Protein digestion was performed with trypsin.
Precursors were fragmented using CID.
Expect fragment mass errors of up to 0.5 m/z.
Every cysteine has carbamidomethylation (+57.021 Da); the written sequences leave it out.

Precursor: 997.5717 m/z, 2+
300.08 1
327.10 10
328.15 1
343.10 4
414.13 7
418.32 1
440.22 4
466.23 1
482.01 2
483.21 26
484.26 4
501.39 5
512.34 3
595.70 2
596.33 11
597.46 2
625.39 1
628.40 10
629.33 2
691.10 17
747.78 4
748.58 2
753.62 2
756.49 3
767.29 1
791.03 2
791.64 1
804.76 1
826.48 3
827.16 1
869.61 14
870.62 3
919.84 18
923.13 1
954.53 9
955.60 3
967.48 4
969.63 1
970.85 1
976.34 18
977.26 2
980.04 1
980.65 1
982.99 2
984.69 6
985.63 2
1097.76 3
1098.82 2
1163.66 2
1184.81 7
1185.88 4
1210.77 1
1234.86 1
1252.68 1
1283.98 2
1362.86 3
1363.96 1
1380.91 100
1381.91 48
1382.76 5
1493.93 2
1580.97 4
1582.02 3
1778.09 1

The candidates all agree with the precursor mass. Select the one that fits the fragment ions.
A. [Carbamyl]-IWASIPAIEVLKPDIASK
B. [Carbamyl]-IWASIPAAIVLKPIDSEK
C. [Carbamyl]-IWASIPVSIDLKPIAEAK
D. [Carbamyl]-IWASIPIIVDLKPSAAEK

C fits best. In terms of matched b and y ions, the counts are 14 for A, 12 for B, 19 for C and 13 for D.

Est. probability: 0.85
Annotated peaks:
ion	m/z
y4	418.32
y6 +PI	628.40
y7 +K	756.49
y8 +L	869.61
y9 +D	984.69
y10 +I	1097.76
y11 +S	1184.81
y12 +V	1283.98
y13 +P	1380.91
y13++	691.10
y14 +I	1493.93
y14++	747.78
y15 +S	1580.97
y16++ +A	826.48
y17++ +W	919.84
b2 +[Carbamyl]-IW	343.10
b3 +A	414.13
b4 +S	501.39
y9-NH3	967.48
y13-H2O	1362.86
b4-H2O	483.21
b5-H2O	596.33
b4-H2O 13C	484.26
b5-H2O 13C	597.46
y6 13C	629.33
y8 13C	870.62
y9 13C	985.63
y10 13C	1098.82
y11 13C	1185.88
y13 13C	1381.91
y15 13C	1582.02